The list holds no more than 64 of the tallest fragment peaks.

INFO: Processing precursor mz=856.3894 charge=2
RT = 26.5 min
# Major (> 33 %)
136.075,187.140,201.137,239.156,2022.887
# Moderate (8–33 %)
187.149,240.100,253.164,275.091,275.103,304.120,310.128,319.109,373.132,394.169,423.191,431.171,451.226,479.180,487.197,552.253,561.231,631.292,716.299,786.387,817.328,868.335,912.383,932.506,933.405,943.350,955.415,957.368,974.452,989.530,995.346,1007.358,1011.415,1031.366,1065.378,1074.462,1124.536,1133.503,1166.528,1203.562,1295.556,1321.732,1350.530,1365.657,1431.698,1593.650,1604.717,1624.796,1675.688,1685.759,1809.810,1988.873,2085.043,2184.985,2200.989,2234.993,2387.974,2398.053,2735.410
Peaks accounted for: a2 at 187.140, y7 at 955.415, b9 at 1074.462, y11-H2O at 1350.530, b12 at 1431.698, y13-NH3 at 1593.650
Top candidate: TIEENIGWMDKNFD (confidence 0.60) / another sequence or form (confidence 0.40)

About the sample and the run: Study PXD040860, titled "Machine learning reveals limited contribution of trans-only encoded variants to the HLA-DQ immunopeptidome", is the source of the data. The sample under study is from Homo sapiens. Sample conditions: run type: fraction series; strain: IHW09004; material: HLA-homozygous B lymphoblastoid cells; medium: RPMI with 15% fetal bovine serum and sodium pyruvate; extract: HLA-DQ-bound peptides (SPVL3 antibody affinity eluate); fraction: RP-HPLC fraction 23. No protease was added before measurement. Note that the instrument was TripleTOF 5600.